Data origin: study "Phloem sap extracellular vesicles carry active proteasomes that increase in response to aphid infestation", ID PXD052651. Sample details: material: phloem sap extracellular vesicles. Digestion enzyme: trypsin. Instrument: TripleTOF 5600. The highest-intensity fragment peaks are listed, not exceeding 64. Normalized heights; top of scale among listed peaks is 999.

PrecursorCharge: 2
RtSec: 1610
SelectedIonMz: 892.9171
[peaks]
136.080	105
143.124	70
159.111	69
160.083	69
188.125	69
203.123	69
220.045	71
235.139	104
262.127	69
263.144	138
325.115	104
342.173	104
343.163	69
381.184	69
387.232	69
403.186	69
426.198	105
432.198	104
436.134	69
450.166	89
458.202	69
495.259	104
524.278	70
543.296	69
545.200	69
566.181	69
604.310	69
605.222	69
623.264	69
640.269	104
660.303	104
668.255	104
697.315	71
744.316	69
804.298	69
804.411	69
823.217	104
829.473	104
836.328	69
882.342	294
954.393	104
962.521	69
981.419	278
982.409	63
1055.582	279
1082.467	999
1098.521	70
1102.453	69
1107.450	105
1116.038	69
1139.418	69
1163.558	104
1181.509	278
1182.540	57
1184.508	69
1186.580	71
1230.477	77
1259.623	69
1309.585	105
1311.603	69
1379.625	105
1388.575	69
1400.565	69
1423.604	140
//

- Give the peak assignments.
    432.198 y3
  882.342 y7
  981.419 y8
  1082.467 y9
  1181.509 y10
  1309.585 y11
  1423.604 y12
  263.144 b2
  604.310 b5
  804.411 b7

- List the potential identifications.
  YVVNQVTVGDYDC(+57.02)PR
Match probability: 99%

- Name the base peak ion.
  What appears at m/z 1082.467 is y9, namely the last 9 residues (TVGDYDCPR), charge 1+.

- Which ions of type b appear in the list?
  b2, b5 and b7.